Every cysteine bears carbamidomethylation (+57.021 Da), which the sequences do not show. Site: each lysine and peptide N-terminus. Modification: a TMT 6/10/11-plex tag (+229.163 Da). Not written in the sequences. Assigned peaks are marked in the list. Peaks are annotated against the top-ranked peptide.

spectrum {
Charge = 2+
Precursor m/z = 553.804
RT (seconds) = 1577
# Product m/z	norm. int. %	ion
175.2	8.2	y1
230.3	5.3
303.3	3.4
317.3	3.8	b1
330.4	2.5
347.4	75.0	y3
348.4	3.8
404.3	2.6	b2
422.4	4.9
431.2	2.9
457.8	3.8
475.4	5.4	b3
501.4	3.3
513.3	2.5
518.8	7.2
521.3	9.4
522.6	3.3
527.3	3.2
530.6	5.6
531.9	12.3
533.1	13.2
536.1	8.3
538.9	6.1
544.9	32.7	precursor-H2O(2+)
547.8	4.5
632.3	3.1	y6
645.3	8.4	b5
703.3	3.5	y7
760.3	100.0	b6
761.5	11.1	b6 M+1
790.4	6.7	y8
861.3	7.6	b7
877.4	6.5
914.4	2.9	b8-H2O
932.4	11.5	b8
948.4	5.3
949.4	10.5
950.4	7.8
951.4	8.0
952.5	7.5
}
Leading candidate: SSAGLDTAR, high, 99%
Chemical formula: C42[13C]4H80N13[15N]O17
Calculated mass: 1105.5930 Da
Explained intensity: 65%
Backbone bonds with an ion: 7 of 8
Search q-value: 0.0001
Source protein: Tryptophan--tRNA ligase, mitochondrial (Wars2, Q9CYK1)
Organism: Mus musculus
Observed mass: 1105.593 Da

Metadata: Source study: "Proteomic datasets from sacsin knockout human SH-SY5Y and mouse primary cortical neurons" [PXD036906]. Taxonomy: Mus musculus. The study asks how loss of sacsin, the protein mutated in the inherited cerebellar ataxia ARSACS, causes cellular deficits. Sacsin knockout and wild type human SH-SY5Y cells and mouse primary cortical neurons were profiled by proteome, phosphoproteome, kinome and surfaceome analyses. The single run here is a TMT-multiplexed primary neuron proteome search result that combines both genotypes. The sample was digested using trypsin. Fragmentation: CID. MS2 resolution: low (0.5 m/z tolerance).